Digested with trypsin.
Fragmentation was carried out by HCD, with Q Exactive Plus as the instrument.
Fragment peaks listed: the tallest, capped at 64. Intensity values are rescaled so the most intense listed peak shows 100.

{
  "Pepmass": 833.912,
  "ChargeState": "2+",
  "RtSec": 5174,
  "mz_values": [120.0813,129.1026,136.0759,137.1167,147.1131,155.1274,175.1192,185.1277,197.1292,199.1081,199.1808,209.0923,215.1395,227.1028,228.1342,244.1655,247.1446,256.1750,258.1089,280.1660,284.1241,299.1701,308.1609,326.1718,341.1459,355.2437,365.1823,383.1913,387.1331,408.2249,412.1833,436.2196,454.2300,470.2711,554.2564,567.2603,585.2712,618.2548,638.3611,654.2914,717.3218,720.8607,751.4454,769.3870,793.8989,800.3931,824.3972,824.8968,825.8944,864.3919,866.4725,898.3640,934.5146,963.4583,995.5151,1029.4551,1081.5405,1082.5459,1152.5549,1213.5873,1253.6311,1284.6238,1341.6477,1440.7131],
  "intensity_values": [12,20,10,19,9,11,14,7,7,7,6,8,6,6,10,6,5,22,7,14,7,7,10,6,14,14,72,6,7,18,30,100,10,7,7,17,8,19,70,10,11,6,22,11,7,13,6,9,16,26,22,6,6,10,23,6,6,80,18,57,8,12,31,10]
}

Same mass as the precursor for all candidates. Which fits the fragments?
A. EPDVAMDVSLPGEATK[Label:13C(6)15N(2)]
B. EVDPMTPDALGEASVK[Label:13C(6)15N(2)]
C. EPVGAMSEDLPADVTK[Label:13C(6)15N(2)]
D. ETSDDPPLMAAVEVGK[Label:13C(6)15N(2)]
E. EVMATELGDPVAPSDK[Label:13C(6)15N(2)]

C

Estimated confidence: very strong, 99%
Fragment annotation: y1 = 155.1274 | y2 = 256.1750 | y3 = 355.2437 | y4 = 470.2711 | y6 = 638.3611 | y7 = 751.4454 | y8 = 866.4725 | y9 = 995.5151 | y10 = 1082.5459 | y11 = 1213.5873 | y12 = 1284.6238 | y13 = 1341.6477 | y14 = 1440.7131 | y14++ = 720.8607 | y15++ = 769.3870 | b2 = 227.1028 | b3 = 326.1718 | b4 = 383.1913 | b5 = 454.2300 | b6 = 585.2712 | b10 = 1029.4551 | y1-H2O = 137.1167 | b2-H2O = 209.0923 | b3-H2O = 308.1609 | b4-H2O = 365.1823 | b5-H2O = 436.2196 | b6-H2O = 567.2603 | b7-H2O = 654.2914 | b9-H2O = 898.3640 | a2 = 199.1081 | p-H2O++ = 824.8968 | internal-PV = 197.1292 | internal-VGA = 228.1342 | internal-PAD = 284.1241